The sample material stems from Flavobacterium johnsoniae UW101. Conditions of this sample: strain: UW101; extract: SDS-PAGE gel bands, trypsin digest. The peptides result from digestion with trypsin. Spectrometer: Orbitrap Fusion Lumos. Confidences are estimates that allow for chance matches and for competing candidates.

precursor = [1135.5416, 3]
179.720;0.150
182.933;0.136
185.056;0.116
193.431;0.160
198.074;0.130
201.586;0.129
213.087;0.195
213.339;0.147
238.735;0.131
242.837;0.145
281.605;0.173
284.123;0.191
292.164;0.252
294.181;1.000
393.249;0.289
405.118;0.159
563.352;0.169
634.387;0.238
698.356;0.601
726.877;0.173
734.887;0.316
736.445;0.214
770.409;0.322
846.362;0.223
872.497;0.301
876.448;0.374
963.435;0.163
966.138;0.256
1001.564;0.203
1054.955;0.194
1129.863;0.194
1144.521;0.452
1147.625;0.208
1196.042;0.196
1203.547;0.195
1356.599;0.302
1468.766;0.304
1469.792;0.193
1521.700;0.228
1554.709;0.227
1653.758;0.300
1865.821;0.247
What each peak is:
- 294.181: y2
- 876.448: y16(2+)
- 770.409: y14(2+)
- 734.887: y13(2+)
- 1468.766: y13
- 872.497: y8
- 1653.758: b15
- 393.249: y3
- 292.164: b2
- 1865.821: b17
- 634.387: y6
- 1147.625: y10
- 213.087: int. PD
- 1129.863: prec-NH3(3+)
- 284.123: int. PDA
- 563.352: y5
Hits: {"YKW(diox)SVSGDREDAAGVPDAPSHFQHTAGLVFK": "30%"}
Measured neutral mass: 3403.603 Da